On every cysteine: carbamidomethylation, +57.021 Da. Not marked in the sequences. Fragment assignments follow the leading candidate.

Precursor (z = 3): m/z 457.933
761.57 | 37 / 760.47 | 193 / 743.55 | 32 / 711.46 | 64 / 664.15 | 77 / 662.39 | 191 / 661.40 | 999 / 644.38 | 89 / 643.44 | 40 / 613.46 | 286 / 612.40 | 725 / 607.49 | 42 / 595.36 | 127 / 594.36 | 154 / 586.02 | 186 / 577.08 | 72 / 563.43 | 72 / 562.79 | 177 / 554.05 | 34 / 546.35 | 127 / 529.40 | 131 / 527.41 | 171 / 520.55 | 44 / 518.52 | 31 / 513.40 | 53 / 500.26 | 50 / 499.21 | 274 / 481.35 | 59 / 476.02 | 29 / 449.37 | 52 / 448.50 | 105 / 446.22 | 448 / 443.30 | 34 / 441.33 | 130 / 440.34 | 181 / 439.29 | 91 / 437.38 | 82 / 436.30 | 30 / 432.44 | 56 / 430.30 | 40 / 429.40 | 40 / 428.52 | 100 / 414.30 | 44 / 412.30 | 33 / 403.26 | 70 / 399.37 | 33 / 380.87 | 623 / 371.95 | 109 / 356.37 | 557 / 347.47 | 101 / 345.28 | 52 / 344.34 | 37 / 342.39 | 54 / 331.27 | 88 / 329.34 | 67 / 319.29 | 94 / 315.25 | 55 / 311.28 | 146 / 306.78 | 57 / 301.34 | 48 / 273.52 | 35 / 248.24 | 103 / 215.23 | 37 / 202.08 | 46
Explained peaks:
661.40,y6
612.40,b6
380.87,y7^2+
356.37,b7^2+
499.21,b5
760.47,y7
662.39,y6 isotope
586.02,y11^2+
562.79,b11^2+
527.41,b10^2+
594.36,b6-H2O
529.40,y10^2+
546.35,y5
248.24,y2
347.47,b7-H2O^2+
319.29,y3
644.38,y6-NH3
331.27,y6^2+
437.38,y8^2+
711.46,b7
481.35,b5-H2O
306.78,b6^2+
432.44,y4
315.25,b3
500.26,b5 isotope
202.08,b2
761.57,y7 isotope
Proposed sequence: NSIIALVDNLATK (prob. 99%)
Cleavages seen: 9 of 12

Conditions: The specimen is from Magallana gigas. Experimental condition: material: gill mitochondria; extract: phosphoprotein-enriched mitochondrial proteins. Digestion was done with trypsin. Expect fragment mass errors of up to 0.5 m/z.